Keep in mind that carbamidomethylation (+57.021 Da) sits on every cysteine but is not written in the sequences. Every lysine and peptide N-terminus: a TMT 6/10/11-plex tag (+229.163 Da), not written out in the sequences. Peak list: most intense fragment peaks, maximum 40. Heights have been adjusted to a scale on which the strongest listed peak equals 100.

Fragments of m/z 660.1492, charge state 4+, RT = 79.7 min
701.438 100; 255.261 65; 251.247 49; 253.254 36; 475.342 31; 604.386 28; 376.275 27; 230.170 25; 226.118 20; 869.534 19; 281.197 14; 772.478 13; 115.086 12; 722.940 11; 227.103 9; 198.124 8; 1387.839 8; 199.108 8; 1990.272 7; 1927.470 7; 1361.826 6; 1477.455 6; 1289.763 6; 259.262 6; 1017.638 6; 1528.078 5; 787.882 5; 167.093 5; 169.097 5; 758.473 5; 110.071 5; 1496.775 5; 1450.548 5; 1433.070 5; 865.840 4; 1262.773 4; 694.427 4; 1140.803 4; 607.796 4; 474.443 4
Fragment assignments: 376.275 is y1, 475.342 is y2, 604.386 is y3, 701.438 is y4, 772.478 is y5, 869.534 is y6, 1387.839 is b6, 694.427 is b6++, 722.940 is b7++, 169.097 is internal PA, 198.124 is internal PQ-CO, 199.108 is internal PE-CO, 226.118 is internal PQ, 227.103 is internal PE, 230.170 is tag ion
Call: KKNDVDGVPQPAPEVK (99%)
Modified residues: only the fixed ones | Formula: C107[13C]16H205N25[15N]4O33 | Calculated mass: 2636.5673 Da | Precursor error: +0.2 ppm | Explained intensity: 53% | Bond coverage: 8 of 15 | Source protein: Enabled (MGAL_10B029525, A0A8B6FUH7) | Position in protein: 336-351 | Taxon: Mytilus galloprovincialis | Neutral mass: 2636.568 Da | Order taken from the database: K1-D6, V8-Q10

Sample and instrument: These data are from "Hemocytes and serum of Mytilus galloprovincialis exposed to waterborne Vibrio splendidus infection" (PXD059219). The sample is from Mytilus galloprovincialis. Mediterranean mussels were challenged with waterborne Vibrio splendidus for 24 hours and hemolymph proteomes were compared with unchallenged controls. Hemocytes and serum were analysed separately, each as a TMT 10-plex of 5 control and 5 infected pools, fractionated into 8 high-pH fractions. The sample: run type: fraction series; material: hemocytes; tmt mix: 5 control and 5 Vibrio splendidus infected pools; fraction: high pH fraction 6. The digest was prepared with trypsin. The instrument in this experiment was LTQ Orbitrap Elite.